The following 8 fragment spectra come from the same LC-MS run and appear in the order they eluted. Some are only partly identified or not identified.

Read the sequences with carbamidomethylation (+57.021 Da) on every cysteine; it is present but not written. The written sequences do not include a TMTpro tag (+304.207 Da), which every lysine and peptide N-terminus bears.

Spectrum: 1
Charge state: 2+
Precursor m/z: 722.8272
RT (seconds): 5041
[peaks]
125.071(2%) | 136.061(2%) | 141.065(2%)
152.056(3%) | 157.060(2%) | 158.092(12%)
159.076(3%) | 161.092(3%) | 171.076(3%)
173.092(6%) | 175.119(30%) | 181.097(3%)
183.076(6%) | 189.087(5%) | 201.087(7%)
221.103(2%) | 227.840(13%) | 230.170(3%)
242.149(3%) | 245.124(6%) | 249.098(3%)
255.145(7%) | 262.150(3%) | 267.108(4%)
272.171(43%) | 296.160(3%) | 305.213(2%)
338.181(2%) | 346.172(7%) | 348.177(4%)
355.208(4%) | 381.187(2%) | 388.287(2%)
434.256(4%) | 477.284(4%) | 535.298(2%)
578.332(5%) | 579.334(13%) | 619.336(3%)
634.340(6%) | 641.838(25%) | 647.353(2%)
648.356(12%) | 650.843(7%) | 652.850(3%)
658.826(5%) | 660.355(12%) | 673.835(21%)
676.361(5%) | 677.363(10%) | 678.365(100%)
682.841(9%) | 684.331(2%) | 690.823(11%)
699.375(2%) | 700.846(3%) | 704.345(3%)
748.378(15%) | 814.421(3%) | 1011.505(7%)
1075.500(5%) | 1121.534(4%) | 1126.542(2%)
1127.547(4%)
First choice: EQGEPM[Oxidation]T[Phospho]PR [0.99]
Modified residues: oxidation on M6 and phosphorylation on T7 | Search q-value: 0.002 | Residues the ladder does not order: Q2-G3, P5-T7
Interpreted peaks: 175.119 -> y1, 272.171 -> y2, 434.256 -> b1, 619.336 -> b3, 748.378 -> b4, 158.092 -> y1-NH3, 255.145 -> y2-NH3, 355.208 -> y3-H3PO4, 1075.500 -> b7-H3PO4, 673.835 -> precursor-H3PO4 2+, 690.823 -> precursor-CH4SO 2+, 305.213 -> tag ion

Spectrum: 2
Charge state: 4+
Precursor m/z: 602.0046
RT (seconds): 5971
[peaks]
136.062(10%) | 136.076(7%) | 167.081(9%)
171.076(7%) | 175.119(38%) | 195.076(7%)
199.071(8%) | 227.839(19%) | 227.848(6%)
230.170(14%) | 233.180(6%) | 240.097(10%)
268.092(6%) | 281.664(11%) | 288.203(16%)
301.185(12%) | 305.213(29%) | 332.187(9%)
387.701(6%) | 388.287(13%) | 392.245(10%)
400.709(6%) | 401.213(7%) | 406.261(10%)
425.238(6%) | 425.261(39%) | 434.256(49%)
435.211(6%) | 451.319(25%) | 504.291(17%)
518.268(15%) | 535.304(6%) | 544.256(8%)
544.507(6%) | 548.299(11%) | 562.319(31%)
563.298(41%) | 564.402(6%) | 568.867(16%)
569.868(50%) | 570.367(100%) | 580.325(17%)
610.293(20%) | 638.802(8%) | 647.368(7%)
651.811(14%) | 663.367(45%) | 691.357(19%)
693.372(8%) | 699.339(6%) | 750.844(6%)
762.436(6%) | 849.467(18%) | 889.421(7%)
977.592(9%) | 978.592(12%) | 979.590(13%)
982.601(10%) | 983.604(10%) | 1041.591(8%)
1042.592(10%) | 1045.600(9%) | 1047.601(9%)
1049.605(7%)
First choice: EEQT[Phospho]DTS[Phospho]DGESVTHHIR [0.80]; else EEQTDT[Phospho]S[Phospho]DGESVTHHIR [0.15]
Too few site-determining ions to place the modification firmly.
Interpreted peaks (top candidate): 175.119 -> y1, 288.203 -> y2, 425.261 -> y3, 562.319 -> y4, 281.664 -> y4 2+, 663.367 -> y5, 332.187 -> y5 2+, 762.436 -> y6, 849.467 -> y7, 425.238 -> y7 2+, 518.268 -> y9 2+, 434.256 -> b1, 563.298 -> b2, 691.357 -> b3, 610.293 -> y11-H3PO4 2+, 889.421 -> b5-H3PO4, 406.261 -> a1, 535.304 -> a2, 305.213 -> tag ion

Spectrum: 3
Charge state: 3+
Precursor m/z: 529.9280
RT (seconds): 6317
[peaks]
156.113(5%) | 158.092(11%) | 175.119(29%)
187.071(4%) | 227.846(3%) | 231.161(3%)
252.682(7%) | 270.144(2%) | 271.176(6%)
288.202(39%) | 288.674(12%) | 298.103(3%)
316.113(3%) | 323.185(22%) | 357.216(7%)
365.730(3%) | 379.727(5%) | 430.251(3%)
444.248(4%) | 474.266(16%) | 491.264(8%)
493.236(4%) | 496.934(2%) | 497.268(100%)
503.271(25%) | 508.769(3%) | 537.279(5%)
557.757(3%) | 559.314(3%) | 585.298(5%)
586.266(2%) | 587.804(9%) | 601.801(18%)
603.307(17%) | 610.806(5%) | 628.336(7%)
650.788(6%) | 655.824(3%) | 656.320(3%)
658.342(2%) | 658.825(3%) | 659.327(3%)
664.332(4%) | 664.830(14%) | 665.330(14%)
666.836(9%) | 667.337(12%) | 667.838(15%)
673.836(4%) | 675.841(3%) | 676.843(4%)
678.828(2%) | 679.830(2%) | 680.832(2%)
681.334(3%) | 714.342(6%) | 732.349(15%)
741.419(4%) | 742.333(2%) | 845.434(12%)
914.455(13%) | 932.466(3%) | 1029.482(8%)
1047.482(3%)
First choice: RDS[Phospho]LEEGELR [0.99]
Modified residues: phosphorylation on S3 | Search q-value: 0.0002 | Residues the ladder does not order: none
Interpreted peaks: 175.119 -> y1, 288.202 -> y2, 474.266 -> y4, 603.307 -> y5, 732.349 -> y6, 845.434 -> y7, 231.161 -> b1 2+, 288.674 -> b2 2+, 493.236 -> b5 2+, 557.757 -> b6 2+, 586.266 -> b7 2+, 650.788 -> b8 2+, 158.092 -> y1-NH3, 271.176 -> y2-NH3, 585.298 -> y5-H2O, 714.342 -> y6-H2O, 914.455 -> y8-H3PO4, 1029.482 -> y9-H3PO4, 559.314 -> b2-NH3, 323.185 -> b3-H3PO4 2+, 379.727 -> b4-H3PO4 2+, 444.248 -> b5-H3PO4 2+, 508.769 -> b6-H3PO4 2+, 537.279 -> b7-H3PO4 2+, 601.801 -> b8-H3PO4 2+, 658.342 -> b9-H3PO4 2+, 497.268 -> precursor-H3PO4 3+, 187.071 -> int. EG, 298.103 -> int. EEG-H2O, 316.113 -> int. EEG

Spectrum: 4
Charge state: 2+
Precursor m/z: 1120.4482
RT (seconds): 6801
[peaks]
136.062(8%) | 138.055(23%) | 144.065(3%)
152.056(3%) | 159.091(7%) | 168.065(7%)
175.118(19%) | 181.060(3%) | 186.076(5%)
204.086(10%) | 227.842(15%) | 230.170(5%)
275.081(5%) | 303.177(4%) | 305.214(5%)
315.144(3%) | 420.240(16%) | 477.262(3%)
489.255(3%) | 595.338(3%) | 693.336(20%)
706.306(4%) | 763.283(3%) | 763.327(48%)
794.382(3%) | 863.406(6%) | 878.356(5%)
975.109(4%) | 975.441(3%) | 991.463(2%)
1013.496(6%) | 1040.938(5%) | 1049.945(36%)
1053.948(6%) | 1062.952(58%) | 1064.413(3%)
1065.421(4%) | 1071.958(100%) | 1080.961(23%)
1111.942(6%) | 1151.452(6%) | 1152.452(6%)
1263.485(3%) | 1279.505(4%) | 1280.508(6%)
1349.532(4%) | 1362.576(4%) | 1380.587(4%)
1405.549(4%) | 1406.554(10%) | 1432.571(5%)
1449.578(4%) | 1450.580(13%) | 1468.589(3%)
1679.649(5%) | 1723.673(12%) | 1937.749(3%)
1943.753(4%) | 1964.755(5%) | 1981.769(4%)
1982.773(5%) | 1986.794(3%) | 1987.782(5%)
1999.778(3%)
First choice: DGTDTS[Phospho]QSGEDGGCWQR [0.95]
Modified residues: phosphorylation on S6 | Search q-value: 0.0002 | Residues the ladder does not order: T3-D4, G9-E10, G13-C14
Interpreted peaks: 175.118 -> y1, 303.177 -> y2, 489.255 -> y3, 706.306 -> y5, 763.327 -> y6, 878.356 -> y7, 1064.413 -> y9, 1151.452 -> y10, 1279.505 -> y11, 420.240 -> b1, 477.262 -> b2, 693.336 -> b4, 794.382 -> b5, 1449.578 -> y13-H3PO4, 863.406 -> b6-H3PO4, 991.463 -> b7-H3PO4, 1111.942 -> precursor-NH3 2+, 275.081 -> int. GGC, 159.091 -> W immonium, 305.214 -> tag ion, 1152.452 -> y10 13C, 1280.508 -> y11 13C

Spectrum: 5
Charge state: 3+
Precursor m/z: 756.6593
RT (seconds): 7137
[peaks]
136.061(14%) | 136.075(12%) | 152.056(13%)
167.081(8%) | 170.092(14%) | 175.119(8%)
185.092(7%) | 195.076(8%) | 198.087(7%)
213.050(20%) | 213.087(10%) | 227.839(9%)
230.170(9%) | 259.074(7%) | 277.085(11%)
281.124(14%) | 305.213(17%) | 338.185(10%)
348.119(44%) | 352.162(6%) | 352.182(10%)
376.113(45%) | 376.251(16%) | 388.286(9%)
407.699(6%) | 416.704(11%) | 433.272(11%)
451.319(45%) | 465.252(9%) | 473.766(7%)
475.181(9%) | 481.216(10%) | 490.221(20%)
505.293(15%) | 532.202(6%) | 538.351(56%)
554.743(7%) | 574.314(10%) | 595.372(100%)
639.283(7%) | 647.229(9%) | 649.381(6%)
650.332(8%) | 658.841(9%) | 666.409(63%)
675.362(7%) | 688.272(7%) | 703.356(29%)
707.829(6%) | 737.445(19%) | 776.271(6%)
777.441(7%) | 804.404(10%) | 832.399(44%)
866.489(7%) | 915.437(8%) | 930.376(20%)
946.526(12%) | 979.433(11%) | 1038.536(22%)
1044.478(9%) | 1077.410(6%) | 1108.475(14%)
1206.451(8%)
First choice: AES[Phospho]EEM[Oxidation]ETS[Phospho]QAGSK [0.65]; else AES[Phospho]EEM[Oxidation]ET[Phospho]SQAGSK [0.30]
Too few site-determining ions to place the modification firmly.
Interpreted peaks (top candidate): 451.319 -> y1, 538.351 -> y2, 595.372 -> y3, 666.409 -> y4, 376.251 -> b1, 505.293 -> b2, 930.376 -> b5, 1077.410 -> b6, 1206.451 -> b7, 649.381 -> y4-NH3, 777.441 -> y5-NH3, 574.314 -> b3-H3PO4, 703.356 -> b4-H3PO4, 832.399 -> b5-H3PO4, 979.433 -> b6-H3PO4, 1108.475 -> b7-H3PO4, 259.074 -> int. EM[Oxidation]-H2O, 277.085 -> int. EM[Oxidation], 305.213 -> tag ion

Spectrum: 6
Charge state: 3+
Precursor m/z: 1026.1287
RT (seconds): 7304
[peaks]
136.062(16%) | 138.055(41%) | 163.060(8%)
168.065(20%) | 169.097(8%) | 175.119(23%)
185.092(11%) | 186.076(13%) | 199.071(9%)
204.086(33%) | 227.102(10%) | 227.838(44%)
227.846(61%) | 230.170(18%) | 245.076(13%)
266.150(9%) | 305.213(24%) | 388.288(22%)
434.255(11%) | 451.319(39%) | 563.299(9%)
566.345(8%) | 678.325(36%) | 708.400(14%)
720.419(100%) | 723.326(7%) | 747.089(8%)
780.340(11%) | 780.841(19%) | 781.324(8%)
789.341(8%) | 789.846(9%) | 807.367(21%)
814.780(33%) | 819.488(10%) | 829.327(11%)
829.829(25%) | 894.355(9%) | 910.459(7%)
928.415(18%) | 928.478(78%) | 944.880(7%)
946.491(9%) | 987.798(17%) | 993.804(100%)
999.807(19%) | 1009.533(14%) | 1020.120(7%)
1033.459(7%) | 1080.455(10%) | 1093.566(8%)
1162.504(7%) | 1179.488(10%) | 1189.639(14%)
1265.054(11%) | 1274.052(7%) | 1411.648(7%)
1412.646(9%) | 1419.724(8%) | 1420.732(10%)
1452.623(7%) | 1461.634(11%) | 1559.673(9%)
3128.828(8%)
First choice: EEDEPEERS[Phospho]GDETPGSEVPGDK [0.98]
Modified residues: phosphorylation on S9 | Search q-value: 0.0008 | Residues the ladder does not order: P5-E6, R8-D11, E12-T13, P14-E17, P19-G20
Interpreted peaks: 451.319 -> y1, 566.345 -> y2, 720.419 -> y4, 819.488 -> y5, 1189.639 -> y9, 1419.724 -> y11, 434.255 -> b1, 563.299 -> b2, 678.325 -> b3, 807.367 -> b4, 1033.459 -> b6, 1162.504 -> b7, 829.327 -> b11 2+, 1559.673 -> b11-H3PO4, 780.340 -> b11-H3PO4 2+, 1080.455 -> b17-H3PO4 2+, 1020.120 -> precursor-H2O 3+, 305.213 -> tag ion, 780.841 -> b11-H3PO4 2+ 13C, 1420.732 -> y11 13C

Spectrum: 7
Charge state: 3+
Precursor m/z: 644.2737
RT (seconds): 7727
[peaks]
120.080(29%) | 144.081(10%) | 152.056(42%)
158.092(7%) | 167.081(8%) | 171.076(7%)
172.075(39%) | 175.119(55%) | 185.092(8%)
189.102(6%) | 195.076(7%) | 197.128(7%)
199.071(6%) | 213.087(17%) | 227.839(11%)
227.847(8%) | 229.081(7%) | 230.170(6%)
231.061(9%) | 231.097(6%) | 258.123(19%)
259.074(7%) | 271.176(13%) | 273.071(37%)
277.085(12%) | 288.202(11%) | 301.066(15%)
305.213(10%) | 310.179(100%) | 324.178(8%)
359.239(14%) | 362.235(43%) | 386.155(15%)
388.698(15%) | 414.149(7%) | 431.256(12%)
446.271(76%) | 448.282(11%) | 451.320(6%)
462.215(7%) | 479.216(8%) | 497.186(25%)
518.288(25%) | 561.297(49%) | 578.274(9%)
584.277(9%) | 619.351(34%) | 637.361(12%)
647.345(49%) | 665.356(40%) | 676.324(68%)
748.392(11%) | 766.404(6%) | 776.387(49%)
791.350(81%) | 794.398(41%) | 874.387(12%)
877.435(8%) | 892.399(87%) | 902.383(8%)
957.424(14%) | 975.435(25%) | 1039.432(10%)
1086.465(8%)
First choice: GS[Phospho]SFEM[Oxidation]TDDDSAIR [0.50]; else GSS[Phospho]FEM[Oxidation]TDDDSAIR [0.50]
Too few site-determining ions to place the modification firmly.
Interpreted peaks (top candidate): 175.119 -> y1, 288.202 -> y2, 359.239 -> y3, 446.271 -> y4, 561.297 -> y5, 676.324 -> y6, 791.350 -> y7, 892.399 -> y8, 362.235 -> b1, 158.092 -> y1-NH3, 271.176 -> y2-NH3, 874.387 -> y8-H2O, 975.435 -> y9-CH4SO, 431.256 -> b2-H3PO4, 518.288 -> b3-H3PO4, 665.356 -> b4-H3PO4, 794.398 -> b5-H3PO4, 231.061 -> int. DD, 259.074 -> int. EM[Oxidation]-H2O, 277.085 -> int. EM[Oxidation], 120.080 -> F immonium, 305.213 -> tag ion

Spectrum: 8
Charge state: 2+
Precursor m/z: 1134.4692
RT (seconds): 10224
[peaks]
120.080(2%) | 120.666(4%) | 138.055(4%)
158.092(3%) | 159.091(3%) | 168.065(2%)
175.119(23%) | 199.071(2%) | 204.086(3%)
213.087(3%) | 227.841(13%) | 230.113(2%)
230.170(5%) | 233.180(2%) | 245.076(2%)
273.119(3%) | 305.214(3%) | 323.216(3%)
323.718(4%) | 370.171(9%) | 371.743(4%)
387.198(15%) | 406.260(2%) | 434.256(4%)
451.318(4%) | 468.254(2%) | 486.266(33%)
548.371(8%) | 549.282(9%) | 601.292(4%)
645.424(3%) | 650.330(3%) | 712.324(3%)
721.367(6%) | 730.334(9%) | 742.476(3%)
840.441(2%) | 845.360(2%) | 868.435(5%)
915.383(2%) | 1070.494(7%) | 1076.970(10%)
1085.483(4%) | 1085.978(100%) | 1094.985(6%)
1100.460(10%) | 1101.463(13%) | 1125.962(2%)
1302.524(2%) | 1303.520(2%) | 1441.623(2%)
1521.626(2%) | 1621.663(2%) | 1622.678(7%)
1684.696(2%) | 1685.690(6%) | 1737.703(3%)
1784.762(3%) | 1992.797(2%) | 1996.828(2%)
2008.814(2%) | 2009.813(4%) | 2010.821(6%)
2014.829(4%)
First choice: EDTAFSDWS[Phospho]DEDVPDR [0.98]
Modified residues: phosphorylation on S9 | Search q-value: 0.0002 | Residues the ladder does not order: S6-D7, W8-S9, P14-D15
Interpreted peaks: 175.119 -> y1, 387.198 -> y3, 486.266 -> y4, 601.292 -> y5, 730.334 -> y6, 845.360 -> y7, 434.256 -> b1, 549.282 -> b2, 650.330 -> b3, 721.367 -> b4, 868.435 -> b5, 1070.494 -> b7, 158.092 -> y1-NH3, 273.119 -> y2-NH3, 370.171 -> y3-NH3, 468.254 -> y4-H2O, 712.324 -> y6-H2O, 1100.460 -> y9-H3PO4, 1302.524 -> y11-H3PO4, 1621.663 -> y14-H3PO4, 1684.696 -> b12-H3PO4, 406.260 -> a1, 840.441 -> a5, 1085.483 -> precursor-H3PO4 2+, 1125.962 -> precursor-NH3 2+, 120.080 -> F immonium, 159.091 -> W immonium, 305.214 -> tag ion, 1101.463 -> y9-H3PO4 13C, 1303.520 -> y11-H3PO4 13C

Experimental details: Taxon: Homo sapiens. Cell pellets lysed in guanidine HCl, reduced, alkylated, LysC/trypsin digested, TMTpro 18-plex labelled and pooled; TiO2 phosphopeptide enrichment with flow-through kept; high-pH reversed-phase fractionation; Orbitrap LC-MS/MS with HCD MS2. Experimental condition: method: TMTpro 18-plex, Orbitrap HCD MS2. Proteolytic enzyme: trypsin. Fragmented by HCD.